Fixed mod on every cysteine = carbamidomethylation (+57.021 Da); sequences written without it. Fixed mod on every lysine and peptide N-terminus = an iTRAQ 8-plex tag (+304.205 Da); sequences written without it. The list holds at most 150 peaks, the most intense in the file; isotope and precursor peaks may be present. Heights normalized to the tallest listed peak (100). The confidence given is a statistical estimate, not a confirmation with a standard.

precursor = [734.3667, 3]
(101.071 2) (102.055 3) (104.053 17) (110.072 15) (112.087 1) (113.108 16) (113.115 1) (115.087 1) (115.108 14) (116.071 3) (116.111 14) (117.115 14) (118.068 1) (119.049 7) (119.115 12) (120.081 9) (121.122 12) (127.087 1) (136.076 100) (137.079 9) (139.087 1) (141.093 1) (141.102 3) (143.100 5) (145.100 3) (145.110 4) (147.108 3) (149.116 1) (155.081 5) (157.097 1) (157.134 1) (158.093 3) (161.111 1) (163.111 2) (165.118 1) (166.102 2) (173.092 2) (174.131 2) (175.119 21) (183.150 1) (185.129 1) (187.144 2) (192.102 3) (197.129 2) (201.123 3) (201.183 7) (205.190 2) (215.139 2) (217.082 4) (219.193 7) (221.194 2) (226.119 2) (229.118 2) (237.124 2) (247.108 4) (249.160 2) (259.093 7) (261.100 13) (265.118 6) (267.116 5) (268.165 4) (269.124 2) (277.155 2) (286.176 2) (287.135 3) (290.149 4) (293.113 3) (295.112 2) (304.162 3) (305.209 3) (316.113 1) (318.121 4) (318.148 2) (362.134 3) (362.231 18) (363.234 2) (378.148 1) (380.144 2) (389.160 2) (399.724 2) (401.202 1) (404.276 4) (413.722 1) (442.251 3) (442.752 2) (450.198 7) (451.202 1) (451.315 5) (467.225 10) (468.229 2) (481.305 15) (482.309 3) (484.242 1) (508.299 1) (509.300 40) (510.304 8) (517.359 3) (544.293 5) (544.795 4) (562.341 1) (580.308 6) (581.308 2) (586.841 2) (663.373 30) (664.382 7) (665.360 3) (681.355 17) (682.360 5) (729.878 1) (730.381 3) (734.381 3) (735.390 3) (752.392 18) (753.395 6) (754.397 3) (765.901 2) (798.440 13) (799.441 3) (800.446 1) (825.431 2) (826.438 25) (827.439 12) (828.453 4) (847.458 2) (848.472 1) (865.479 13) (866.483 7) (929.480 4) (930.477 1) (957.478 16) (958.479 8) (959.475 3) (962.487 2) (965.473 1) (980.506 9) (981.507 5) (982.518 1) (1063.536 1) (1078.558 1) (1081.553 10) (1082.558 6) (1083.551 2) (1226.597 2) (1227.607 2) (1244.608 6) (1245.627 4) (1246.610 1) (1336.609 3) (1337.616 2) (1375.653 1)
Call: GFPGYMYTDLATIYER (99%)
Error: -1.6 ppm
Explained intensity: 77%
Bonds covered: 14 of 15
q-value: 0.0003
Precursor neutral mass: 2200.078 Da
Residues whose order the peaks leave open: P3-G4
Labelled peaks: imm. E (102.055), imm. M (104.053), imm. R-NH3 (112.087), tag reporter (113.108), tag reporter (113.115), tag reporter (115.108), tag reporter (116.111), tag reporter (117.115), tag reporter (119.115), tag reporter (121.122), internal-PG-CO (127.087), imm. Y (136.076), imm. Y isotope (137.079), internal-PG (155.081), internal-LA-CO (157.134), y1-NH3+ (158.093), internal-AT (173.092), y1+ (175.119), internal-LA (185.129), internal-TI-CO (187.144), internal-TI-H2O (197.129), internal-DL-CO (201.123), internal-TI (215.139), internal-TD (217.082), internal-DL (229.118), internal-YT-CO (237.124), internal-YT-H2O (247.108), internal-IY-CO (249.160), internal-YT (265.118), internal-YM-CO (267.116), internal-LAT-H2O (268.165), internal-IY (277.155), internal-LAT (286.176), y2-NH3+ (287.135), internal-YE (293.113), internal-YM (295.112), y2+ (304.162), internal-YTD-H2O (362.134), b1+ (362.231), b1+ isotope (363.234), internal-YTD (380.144), internal-TDLA (401.202), y3-NH3+ (450.198), y3-NH3+ isotope (451.202), y3+ (467.225), y3+ isotope (468.229), a2+ (481.305), a2+ isotope (482.309), b2+ (509.300), b2+ isotope (510.304), y4+ (580.308), y4+ isotope (581.308), b4+ (663.373), b4+ isotope (664.382), y5+ (681.355), y5+ isotope (682.360), y6+ (752.392), y6+ isotope (753.395), y6+ 2nd isotope (754.397), a5+ (798.440), a5+ isotope (799.441), a5+ 2nd isotope (800.446), b5+ (826.438), b5+ isotope (827.439), y7-H2O+ (847.458), y7+ (865.479), y7+ isotope (866.483), a6+ (929.480), a6+ isotope (930.477), b6+ (957.478), b6+ isotope (958.479), b6+ 2nd isotope (959.475), y8-H2O+ (962.487), y8+ (980.506), y8+ isotope (981.507), y8+ 2nd isotope (982.518), y9-H2O+ (1063.536), y9+ (1081.553), y9+ isotope (1082.558), y10-H2O+ (1226.597), y10-NH3+ (1227.607), y10+ (1244.608), b9+ (1336.609), b9+ isotope (1337.616), y11+ (1375.653)

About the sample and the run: Proteins were cut into peptides with trypsin. Which instrument? Q Exactive.